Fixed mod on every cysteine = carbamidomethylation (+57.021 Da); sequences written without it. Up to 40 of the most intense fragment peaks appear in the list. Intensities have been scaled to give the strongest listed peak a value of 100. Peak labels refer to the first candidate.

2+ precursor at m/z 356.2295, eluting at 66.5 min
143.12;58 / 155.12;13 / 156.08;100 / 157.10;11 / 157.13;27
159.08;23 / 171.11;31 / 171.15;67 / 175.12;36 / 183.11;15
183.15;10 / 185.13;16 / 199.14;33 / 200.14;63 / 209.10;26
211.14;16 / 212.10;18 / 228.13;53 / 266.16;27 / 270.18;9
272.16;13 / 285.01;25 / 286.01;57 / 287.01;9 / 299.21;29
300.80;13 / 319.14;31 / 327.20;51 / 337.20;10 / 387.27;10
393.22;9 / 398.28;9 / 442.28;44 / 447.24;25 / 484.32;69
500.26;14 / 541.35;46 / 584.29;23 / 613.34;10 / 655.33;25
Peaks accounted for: 143.12 (a2) | 171.11 (b2) | 175.12 (y1) | 270.18 (b3) | 299.21 (a4) | 327.20 (b4) | 442.28 (y4) | 541.35 (y5)
Proposed peptides:
1) GLVGPLR, probability 85%
2) other, probability 15%
PTMs: none
Molecular formula: C32H58N10O8
Theoretical neutral mass: 710.4439 Da
Precursor mass error: +0.8 ppm
Explained intensity: 26%
Cleavages seen: 4 of 6
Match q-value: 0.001
Taxon: Rattus norvegicus
Precursor neutral mass: 710.444 Da
Stretches of unproven order: G1-L2, P5-L6

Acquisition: Sample organism: Rattus norvegicus. Sample conditions: strain: Sprague-Dawley; material: liver; treatment: none (standard diet alone); dose: 0 mg/kg body weight; medium: standard diet; time: 12 weeks. Digestion: trypsin. These are HCD spectra acquired on Q Exactive.